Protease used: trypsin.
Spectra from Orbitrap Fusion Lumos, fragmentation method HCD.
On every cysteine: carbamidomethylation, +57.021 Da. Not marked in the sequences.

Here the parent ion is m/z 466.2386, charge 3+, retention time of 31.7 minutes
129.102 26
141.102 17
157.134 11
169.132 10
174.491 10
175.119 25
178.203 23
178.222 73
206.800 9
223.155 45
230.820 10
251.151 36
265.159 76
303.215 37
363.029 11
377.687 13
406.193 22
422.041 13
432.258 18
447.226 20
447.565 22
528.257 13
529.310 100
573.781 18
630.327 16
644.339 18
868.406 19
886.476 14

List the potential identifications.
HLMEK(gg)DPEKR
Certainty: 99%

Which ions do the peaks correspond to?
y4 at 529.310 | y4^2 at 265.159 | a2 at 223.155 | y2 at 303.215 | b2 at 251.151 | y1 at 175.119 | b6 at 868.406 | y5 at 644.339 | y3 at 432.258 | y8^2 at 573.781 | y9^2 at 630.327 | y6 at 886.476

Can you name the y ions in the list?
y1, y2, y3, y4, y5, y6, y8 and y9.